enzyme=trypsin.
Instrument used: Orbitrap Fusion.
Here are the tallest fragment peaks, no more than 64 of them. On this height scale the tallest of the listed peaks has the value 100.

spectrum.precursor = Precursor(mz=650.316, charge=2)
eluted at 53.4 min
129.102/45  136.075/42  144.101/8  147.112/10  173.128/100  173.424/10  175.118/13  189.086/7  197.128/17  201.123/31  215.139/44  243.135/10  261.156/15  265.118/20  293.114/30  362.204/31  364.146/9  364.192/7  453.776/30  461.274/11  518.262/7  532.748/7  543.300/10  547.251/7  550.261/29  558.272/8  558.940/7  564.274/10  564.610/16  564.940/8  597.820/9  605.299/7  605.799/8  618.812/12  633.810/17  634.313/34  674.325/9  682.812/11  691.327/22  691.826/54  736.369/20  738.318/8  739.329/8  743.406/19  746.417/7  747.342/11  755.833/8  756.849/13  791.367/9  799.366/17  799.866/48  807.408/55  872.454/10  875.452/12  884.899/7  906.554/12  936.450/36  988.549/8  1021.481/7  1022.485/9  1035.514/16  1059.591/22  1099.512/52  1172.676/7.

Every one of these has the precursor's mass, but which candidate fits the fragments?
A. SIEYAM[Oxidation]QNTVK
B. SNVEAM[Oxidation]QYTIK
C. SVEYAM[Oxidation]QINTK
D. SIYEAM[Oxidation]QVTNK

The answer is D. Matching the b and y ions to the spectrum gives 8 for A, 1 for B, 3 for C and 12 for D.

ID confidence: 99%
Fragment ions: 147.11 y_1, 261.16 y_2, 362.20 y_3, 461.27 y_4, 736.37 y_6, 807.41 y_7, 936.45 y_8, 1099.51 y_9, 550.26 y_9++, 201.12 b_2, 364.19 b_3, 564.27 b_5, 129.10 y_1-H2O, 743.41 y_7-CH4SO, 872.45 y_8-CH4SO, 1035.51 y_9-CH4SO, 518.26 y_9-CH4SO++, 1021.48 b_9-H2O, 173.13 a_2, 136.08 Imm-Y, 1022.49 b_9-H2O isotope
Probable second peptide in the scan: KIALEELSNKR (2+), giving 175.12 y_1, 746.42 y_6, 988.55 y_8, 1059.59 y_9, 1172.68 y_10